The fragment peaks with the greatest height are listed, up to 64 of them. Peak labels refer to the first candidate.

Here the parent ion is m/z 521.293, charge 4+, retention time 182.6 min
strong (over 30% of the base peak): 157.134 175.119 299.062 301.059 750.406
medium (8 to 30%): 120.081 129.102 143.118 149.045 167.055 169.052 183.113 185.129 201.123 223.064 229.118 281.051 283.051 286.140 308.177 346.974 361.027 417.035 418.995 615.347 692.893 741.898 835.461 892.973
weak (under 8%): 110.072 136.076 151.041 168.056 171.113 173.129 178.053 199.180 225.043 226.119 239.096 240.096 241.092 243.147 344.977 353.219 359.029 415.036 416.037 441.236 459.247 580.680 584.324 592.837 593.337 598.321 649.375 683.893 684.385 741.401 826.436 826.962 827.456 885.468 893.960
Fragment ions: 175.119 (y1 +R) | 615.347 (y4 +HFR) | 308.177 (y4++) | 592.837 (y9++) | 649.375 (y10++ +I) | 692.893 (y11++ +S) | 750.406 (y12++ +D) | 835.461 (y14++ +GI) | 892.973 (y15++ +N(deam)) | 185.129 (b2 +AI) | 598.321 (y4-NH3) | 826.436 (y6-NH3) | 584.324 (y9-NH3++) | 683.893 (y11-H2O++) | 684.385 (y11-NH3++) | 741.401 (y12-H2O++) | 741.898 (y12-NH3++) | 157.134 (a2) | 286.140 (int. LN(deam)G) | 441.236 (int. HFR) | 110.072 (imm H) | 120.081 (imm F) | 593.337 (y9++ 13C)
Candidate: AILN(deam)GIDSINKVLDHFRR, 99%
PTMs: deamidation on N4
Explained intensity: 43%
Backbone bonds with an ion: 9 of 17
From protein: Structural maintenance of chromosomes protein 3 (SMC3, Q9UQE7)
Location: 504-521
Organism: Homo sapiens
Neutral mass: 2081.143 Da

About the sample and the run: Material from Homo sapiens was analysed. Conditions of this sample: material: peripheral blood mononuclear cells; treatment: inflammatory stimulation; extract: nuclear proteins; method: Q Exactive LC-MS/MS. Protease used: trypsin. Which fragmentation method? HCD.